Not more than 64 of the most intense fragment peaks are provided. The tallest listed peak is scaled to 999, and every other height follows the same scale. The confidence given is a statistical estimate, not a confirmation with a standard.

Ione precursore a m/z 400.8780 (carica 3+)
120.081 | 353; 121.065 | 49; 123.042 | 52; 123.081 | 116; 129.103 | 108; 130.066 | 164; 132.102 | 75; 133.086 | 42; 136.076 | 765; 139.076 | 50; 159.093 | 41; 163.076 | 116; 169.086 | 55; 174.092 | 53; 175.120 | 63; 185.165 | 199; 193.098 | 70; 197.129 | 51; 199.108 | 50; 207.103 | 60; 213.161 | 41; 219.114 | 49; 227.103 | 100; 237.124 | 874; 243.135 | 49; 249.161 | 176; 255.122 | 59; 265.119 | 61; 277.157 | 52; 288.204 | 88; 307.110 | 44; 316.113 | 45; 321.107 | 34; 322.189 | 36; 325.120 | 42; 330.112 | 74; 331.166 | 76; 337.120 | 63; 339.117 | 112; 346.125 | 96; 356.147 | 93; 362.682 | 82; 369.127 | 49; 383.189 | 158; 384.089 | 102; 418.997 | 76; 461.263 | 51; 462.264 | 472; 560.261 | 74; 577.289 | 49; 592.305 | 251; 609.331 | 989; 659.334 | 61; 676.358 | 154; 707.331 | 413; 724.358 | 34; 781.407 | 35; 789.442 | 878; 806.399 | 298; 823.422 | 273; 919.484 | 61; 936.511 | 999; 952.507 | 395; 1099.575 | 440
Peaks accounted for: y2 +RF (322.189), y4 +MR (609.331), y5 +D (724.358), y5²⁺ (362.682), y6 +V (823.422), y7 +L (936.511), y8 +Y (1099.575), b2 +TY (265.119), b5 +LVD (592.305), y3-NH3 (461.263), y5-NH3 (707.331), y6-NH3 (806.399), y7-NH3 (919.484), a2 (237.124), internal LV-CO (185.165), internal LV (213.161), internal YL-CO (249.161), internal YL (277.157), imm(F) (120.081), imm(Y) (136.076)
Peptide matches:
  TYLVDMRRF	99%
Elemental formula: C54H85N15O14S
Monoisotopic mass: 1199.6121 Da
Precursor mass error: +0.0 ppm
Bonds covered: 6 of 8
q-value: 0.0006
Precursor neutral mass: 1199.612 Da
Residues the ladder does not order: M6-R7, R8-F9

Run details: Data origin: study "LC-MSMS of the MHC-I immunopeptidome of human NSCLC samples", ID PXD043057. The material is from Homo sapiens. Recorded for this sample: material: lung tumor tissue; clinical group: non-small cell lung carcinoma; extract: MHC class I immunoprecipitation (W6/32), eluted peptides. Undigested sample; no protease applied. Spectrometer: orbitrap.